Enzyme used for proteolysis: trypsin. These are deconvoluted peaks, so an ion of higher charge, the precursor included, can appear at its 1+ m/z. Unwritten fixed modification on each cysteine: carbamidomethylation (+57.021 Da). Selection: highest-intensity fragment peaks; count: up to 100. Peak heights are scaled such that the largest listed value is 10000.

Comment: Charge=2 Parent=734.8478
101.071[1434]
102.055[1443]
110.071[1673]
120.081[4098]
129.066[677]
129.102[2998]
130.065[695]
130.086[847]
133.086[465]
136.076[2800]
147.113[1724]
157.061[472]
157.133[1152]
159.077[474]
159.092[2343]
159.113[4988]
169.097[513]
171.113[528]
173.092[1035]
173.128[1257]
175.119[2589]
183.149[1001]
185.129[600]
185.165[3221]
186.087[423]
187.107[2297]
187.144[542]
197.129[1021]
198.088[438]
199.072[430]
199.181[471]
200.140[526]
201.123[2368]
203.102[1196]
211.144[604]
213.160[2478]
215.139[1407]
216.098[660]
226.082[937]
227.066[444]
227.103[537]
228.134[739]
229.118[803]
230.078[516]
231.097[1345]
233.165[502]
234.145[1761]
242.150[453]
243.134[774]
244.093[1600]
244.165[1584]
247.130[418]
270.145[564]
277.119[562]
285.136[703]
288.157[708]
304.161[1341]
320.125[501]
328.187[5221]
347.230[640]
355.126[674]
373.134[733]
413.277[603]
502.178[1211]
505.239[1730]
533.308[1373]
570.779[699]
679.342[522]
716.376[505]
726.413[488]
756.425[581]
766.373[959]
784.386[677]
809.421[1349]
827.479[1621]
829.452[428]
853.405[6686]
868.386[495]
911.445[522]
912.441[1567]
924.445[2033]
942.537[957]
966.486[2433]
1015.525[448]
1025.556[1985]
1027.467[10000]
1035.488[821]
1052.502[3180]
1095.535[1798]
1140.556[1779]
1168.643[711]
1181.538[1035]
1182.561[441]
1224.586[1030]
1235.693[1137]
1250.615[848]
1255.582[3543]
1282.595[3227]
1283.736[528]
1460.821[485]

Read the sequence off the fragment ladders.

The uncharged mass of the precursor at m/z 734.8478 (2+) is 1467.681 Da.

Start at 19.018 (water plus a proton) and follow the y series from the C-terminus:
y1 147.113: +128.095 = K
y2 234.145: +87.032 = S
y3 347.230: +113.085 = L/I
y4 533.308: +186.078 = W
y6 809.421: +276.113 = a gap that could be E + F
y7 924.445: +115.024 = D
y8 1052.502: +128.057 = Q
y9 1181.538: +129.036 = E
y10 1282.595: +101.057 = T
MH+ minus the last y ion: 186.09 = a gap that could be W, or S + V

Here is the b series, read from the N-terminus and starting from a proton (1.007):
b2 187.107: +186.100 = a gap that could be S + V
b3 288.157: +101.050 = T

What the steps support is <gap 186.100>TEQD<gap 276.113>WLSK; they leave the rest open. Read L as L or I.

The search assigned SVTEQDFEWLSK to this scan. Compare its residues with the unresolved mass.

SV weighs 186.100, for the gap of 186.100.
FE weighs 276.111, for the gap of 276.113.
Whole peptide: calculated 1467.688 Da, measured 1467.681.

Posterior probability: 99%
Labelled peaks:
mz,ion
101.071,immonium Q
102.055,immonium E
120.081,immonium F
129.102,y1-H2O
130.086,y1-NH3
147.113,y1
159.092,immonium W
159.113,a2
169.097,b2-H2O
187.107,b2
234.145,y2
270.145,b3-H2O
288.157,b3
347.230,y3
355.126,internal EQD-H2O
373.134,internal EQD
533.308,y4
809.421,y6
924.445,y7
1052.502,y8
1181.538,y9
1282.595,y10